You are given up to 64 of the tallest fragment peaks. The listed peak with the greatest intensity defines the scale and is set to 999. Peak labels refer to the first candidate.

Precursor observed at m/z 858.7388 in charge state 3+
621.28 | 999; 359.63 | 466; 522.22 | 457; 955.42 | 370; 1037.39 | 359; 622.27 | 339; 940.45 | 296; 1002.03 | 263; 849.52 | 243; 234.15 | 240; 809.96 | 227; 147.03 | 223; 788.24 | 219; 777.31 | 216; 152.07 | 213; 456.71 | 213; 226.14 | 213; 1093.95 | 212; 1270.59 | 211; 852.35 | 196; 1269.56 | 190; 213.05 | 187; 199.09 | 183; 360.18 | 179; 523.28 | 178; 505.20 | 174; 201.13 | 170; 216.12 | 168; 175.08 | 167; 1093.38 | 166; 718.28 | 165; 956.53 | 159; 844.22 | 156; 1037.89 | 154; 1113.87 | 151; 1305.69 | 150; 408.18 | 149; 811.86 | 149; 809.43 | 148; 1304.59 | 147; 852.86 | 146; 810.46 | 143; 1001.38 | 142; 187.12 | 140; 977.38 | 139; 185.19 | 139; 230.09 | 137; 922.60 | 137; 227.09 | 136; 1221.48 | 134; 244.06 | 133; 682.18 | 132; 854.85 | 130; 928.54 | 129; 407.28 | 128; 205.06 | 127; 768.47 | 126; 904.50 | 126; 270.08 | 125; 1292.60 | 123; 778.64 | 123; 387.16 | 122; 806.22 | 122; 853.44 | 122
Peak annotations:
- 147.03: y(1)
- 216.12: a(2) or y(2)-H2O
- 226.14: b(2)-H2O
- 234.15: y(2)
- 244.06: b(2)
- 359.63: b(6)++
- 407.28: b(3)
- 408.18: b(7)++
- 456.71: b(8)++
- 505.20: b(4)-NH3 or b(9)++
- 522.22: b(4)
- 523.28: b(4) isotope
- 621.28: b(5)
- 622.27: b(5) isotope
- 718.28: b(6) or y(12)++
- 809.96: b(14)++
- 849.52: b(15)-H2O++
- 852.86: parent-H2O+++
- 977.38: y(17)++
- 1093.38: y(9)
- 1269.56: b(11)
- 1305.69: y(11)
Rank 1: RSYDVPPPPMEPDHPFYSN(+0.98)ISK
Conf.: 0.40
Other candidates: RSYDVPPPPMEPDHPFYSNISK with an M+1 precursor (0.35)
Precursor neutral mass: 2573.195 Da

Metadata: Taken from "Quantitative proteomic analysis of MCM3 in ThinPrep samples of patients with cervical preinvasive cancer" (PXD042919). The origin of the sample is Homo sapiens. Digested with trypsin. Fragment m/z values are accurate only to about 0.5.